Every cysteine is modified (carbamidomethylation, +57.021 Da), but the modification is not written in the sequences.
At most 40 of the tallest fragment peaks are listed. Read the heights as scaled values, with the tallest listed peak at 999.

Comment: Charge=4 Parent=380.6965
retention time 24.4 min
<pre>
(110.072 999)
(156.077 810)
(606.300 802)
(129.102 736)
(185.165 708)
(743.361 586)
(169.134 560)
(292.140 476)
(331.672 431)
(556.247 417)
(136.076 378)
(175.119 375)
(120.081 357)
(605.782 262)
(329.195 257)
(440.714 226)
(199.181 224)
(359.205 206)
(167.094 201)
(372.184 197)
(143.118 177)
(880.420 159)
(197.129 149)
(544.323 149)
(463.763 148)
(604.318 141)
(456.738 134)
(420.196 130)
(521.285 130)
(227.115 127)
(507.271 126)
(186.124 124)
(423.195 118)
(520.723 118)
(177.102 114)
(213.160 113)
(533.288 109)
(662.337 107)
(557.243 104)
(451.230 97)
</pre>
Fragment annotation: imm H at 110.07; y5 at 606.30; a2 at 185.17; y6 at 743.36; VP-CO internal at 169.13; y9(2+) at 556.25; y1 at 175.12; y10(2+) at 605.78; y7(2+) at 440.71; y6(2+) at 372.18; y7 at 880.42; VP internal at 197.13; y3-H2O(2+) at 186.12; y8(2+) at 520.72; b2 at 213.16
Interpretation: LVPVACHHGCTLR
Estimated confidence: 99%
Mods: only the fixed ones
Elemental formula: C64H106N22O17S2
Monoisotopic mass: 1518.7548 Da
Mass error: +1.4 ppm
Matched intensity: 49%
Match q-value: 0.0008
Neutral mass: 1518.757 Da
Order not fixed by the main ion series: L1-V2, G9-L12

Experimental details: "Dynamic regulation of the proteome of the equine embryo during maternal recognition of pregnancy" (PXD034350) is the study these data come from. The biological material was derived from Equus caballus. Conditions of this sample: material: embryo (conceptus). The proteins were cleaved with trypsin. Fragment spectra were generated by HCD and measured on Q Exactive HF.